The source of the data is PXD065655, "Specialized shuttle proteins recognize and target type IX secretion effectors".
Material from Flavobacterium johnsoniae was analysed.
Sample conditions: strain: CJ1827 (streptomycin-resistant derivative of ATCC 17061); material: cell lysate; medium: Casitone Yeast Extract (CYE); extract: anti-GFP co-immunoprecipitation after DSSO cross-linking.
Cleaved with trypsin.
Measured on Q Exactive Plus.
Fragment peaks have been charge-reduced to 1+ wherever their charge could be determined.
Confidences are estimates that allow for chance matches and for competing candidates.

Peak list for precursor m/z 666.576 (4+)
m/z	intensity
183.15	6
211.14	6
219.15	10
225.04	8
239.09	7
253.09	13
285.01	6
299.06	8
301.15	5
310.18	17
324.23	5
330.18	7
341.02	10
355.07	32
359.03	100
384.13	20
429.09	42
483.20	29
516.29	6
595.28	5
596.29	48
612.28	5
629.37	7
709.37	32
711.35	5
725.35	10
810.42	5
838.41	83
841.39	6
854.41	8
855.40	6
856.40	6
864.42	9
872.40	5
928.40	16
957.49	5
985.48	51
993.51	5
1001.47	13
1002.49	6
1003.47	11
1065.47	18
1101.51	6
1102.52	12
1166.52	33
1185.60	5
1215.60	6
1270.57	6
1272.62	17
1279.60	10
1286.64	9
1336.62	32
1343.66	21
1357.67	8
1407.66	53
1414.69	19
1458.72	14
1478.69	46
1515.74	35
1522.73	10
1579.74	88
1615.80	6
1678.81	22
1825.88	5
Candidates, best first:
  DHMVLLEFVTAAGITHGM[+15.9949]DE[+57.0215]LYK (less likely)
  DHMVLLEFVTAAGITHGM[+15.9949]D[+57.0215]ELYK (less likely)
Annotated peaks (best match): 1579.74 -> y14; 838.41 -> b7; 1407.66 -> y12; 985.48 -> b8; 596.29 -> b5; 1478.69 -> y13; 1515.74 -> y14-CH4SO; 1166.52 -> y9; 1336.62 -> y11; 709.37 -> b6; 483.20 -> b4; 1678.81 -> y15; 1343.66 -> y12-CH4SO; 384.13 -> b3; 1414.69 -> y13-CH4SO; 1065.47 -> y8; 310.18 -> y2; 1272.62 -> y11-CH4SO; 928.40 -> y7; 1001.47 -> y8-CH4SO; 253.09 -> b2; 1102.52 -> y9-CH4SO; 1279.60 -> y10; 1215.60 -> y10-CH4SO; 810.42 -> a7; 1825.88 -> y16; 301.15 -> int. TAAG; 957.49 -> a8; 1185.60 -> b10